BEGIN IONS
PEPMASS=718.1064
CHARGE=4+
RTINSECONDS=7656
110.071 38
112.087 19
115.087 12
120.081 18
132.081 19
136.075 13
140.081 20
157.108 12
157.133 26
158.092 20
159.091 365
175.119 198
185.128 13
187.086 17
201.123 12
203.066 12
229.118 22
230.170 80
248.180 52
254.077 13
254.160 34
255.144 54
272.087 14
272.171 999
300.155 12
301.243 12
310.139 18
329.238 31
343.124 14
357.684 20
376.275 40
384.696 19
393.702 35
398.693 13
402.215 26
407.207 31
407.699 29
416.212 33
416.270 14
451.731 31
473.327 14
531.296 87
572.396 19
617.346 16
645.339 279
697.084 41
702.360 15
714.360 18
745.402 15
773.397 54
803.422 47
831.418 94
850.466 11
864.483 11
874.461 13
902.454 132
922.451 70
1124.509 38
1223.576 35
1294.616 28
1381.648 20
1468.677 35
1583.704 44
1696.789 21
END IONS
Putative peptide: [TMT6plex]-VSDNWAIDSSAVSDWNVGRPPDPR
Reliability: 0.90
Calculated mass: 2868.3994 Da
Precursor error: -1.0 ppm
Backbone bonds with an ion: 8 of 23
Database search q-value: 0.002
Neutral mass: 2868.396 Da
Residues the ladder does not order: I7-D22
Peak annotations:
* 112.09 = imm R-17
* 157.11 = y1-18
* 157.13 = int(AI-28)
* 158.09 = y1-17
* 159.09 = imm W
* 175.12 = y1
* 185.13 = int(AI)
* 201.12 = int(ID-28)
* 203.07 = int(SD)
* 229.12 = int(ID)
* 230.17 = cleaved tag
* 254.16 = y2-18
* 255.14 = y2-17
* 272.17 = y2
* 300.16 = int(AID)
* 301.24 = a1
* 310.14 = int(PPD)
* 329.24 = b1
* 416.27 = b2
* 531.30 = b3
* 617.35 = a4
* 645.34 = b4
* 803.42 = a5
* 831.42 = b5
* 874.46 = a6
* 902.45 = b6

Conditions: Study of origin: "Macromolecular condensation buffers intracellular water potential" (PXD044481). This one is from Mus musculus. Recorded for this sample: material: primary lung fibroblasts; tmt channels: control, hypoosmotic, hyperosmotic, low temperature, high temperature (duplicates) mixed in one run. Digestion protease: trypsin. MS instrument: Q Exactive | fragmentation: HCD.